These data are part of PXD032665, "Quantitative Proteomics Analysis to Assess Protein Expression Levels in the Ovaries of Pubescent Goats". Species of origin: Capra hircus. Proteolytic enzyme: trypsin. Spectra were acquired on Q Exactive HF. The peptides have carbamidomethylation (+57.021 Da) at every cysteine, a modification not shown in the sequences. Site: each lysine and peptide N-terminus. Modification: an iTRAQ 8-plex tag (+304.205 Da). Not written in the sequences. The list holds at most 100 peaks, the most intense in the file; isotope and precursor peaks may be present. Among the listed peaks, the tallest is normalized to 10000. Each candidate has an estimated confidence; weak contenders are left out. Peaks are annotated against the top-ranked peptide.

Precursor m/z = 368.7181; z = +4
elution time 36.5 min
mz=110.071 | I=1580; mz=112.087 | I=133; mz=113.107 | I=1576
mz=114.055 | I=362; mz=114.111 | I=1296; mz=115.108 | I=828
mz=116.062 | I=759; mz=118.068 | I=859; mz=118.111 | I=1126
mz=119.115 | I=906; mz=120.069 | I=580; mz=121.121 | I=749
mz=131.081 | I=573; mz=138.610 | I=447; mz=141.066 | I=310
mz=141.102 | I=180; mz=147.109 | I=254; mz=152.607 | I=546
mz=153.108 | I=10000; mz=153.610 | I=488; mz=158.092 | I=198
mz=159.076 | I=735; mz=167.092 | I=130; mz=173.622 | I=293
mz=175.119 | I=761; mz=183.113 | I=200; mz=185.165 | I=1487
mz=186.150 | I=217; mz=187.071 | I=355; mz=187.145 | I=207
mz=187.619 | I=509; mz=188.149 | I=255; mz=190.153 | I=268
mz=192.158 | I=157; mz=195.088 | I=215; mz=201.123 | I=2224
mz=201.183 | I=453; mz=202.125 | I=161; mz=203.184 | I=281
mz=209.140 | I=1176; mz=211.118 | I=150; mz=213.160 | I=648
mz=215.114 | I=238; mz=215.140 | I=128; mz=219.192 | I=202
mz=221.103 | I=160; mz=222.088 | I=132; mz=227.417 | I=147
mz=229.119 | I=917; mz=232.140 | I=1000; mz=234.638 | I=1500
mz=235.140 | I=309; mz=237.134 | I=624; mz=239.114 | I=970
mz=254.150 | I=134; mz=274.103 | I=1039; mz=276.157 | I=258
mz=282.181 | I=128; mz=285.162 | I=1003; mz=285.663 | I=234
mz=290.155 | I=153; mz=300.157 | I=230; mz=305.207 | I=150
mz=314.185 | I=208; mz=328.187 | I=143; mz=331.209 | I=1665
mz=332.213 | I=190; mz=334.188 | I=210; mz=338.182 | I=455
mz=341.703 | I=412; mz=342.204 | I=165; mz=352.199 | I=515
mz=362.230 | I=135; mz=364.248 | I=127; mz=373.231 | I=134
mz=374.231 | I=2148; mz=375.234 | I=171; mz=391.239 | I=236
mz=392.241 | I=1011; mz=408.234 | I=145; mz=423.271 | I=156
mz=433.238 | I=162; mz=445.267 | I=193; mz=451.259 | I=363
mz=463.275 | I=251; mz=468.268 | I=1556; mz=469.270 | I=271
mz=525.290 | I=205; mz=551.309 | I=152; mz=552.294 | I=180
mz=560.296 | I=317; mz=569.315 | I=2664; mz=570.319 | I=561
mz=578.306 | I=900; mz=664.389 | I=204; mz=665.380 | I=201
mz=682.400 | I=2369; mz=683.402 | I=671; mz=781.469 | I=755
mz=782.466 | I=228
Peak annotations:
  175.119 y1 +R
  232.140 y2 +G
  331.209 y3 +V
  468.268 y4 +H
  234.638 y4^2
  569.315 y5 +T
  285.162 y5^2
  682.400 y6 +L
  341.703 y6^2
  781.469 y7 +V
  391.239 y7^2
  392.241 b1 +S
  578.306 b3 +AD
  158.092 y1-NH3
  215.114 y2-NH3
  314.185 y3-NH3
  551.309 y5-H2O
  552.294 y5-NH3
  276.157 y5-H2O^2
  664.389 y6-H2O
  445.267 b2-H2O
  560.296 b3-H2O
  364.248 a1
  300.157 ADL internal
  328.187 DLV internal
  334.188 LTH-H2O internal
  338.182 THV internal
  352.199 LTH internal
  110.071 immonium H
  112.087 immonium R-NH3
  113.107 reporter
  114.111 reporter
  115.108 reporter
  118.111 reporter
  119.115 reporter
  121.121 reporter
  235.140 y4^2 13C
  285.663 y5^2 13C
  332.213 y3 13C
  342.204 y6^2 13C
  469.270 y4 13C
  570.319 y5 13C
  683.402 y6 13C
  782.466 y7 13C
Proposed peptide: SADLVLTHVGR, near certain, 99%
Modifications: only the fixed ones | Precursor error: -1.9 ppm | Cleavages seen: 9 of 10 | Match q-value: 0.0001 | Observed mass: 1470.843 Da